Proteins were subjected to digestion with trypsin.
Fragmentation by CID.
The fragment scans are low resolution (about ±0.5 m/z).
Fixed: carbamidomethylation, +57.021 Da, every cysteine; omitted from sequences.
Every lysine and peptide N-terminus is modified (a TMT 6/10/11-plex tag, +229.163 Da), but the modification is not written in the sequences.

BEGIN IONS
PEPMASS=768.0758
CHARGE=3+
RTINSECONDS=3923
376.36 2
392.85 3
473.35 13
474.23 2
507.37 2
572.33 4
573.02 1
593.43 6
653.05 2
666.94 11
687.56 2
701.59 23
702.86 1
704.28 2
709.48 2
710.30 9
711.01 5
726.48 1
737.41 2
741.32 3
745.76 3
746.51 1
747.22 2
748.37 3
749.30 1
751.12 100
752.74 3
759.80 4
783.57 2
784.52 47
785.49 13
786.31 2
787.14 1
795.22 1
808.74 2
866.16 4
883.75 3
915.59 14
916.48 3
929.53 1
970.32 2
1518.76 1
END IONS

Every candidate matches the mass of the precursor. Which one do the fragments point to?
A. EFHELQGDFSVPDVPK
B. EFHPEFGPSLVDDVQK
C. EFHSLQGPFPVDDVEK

A fits best. The number of matched b and y ions is 18 for A, 1 for B and 2 for C.

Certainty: secure, 99%
Labelled peaks:
m/z 392.85: y5++
m/z 473.35: y2+
m/z 474.23: y2+ 13C
m/z 572.33: y3+
m/z 593.43: b8++
m/z 666.94: b9++
m/z 701.59: b10-H2O++
m/z 710.30: b10++
m/z 751.12: b11-H2O++
m/z 759.80: b11++
m/z 784.52: y5+
m/z 785.49: y5+ 13C
m/z 866.16: b13++
m/z 883.75: y6+
m/z 915.59: b14++
m/z 1518.76: b11+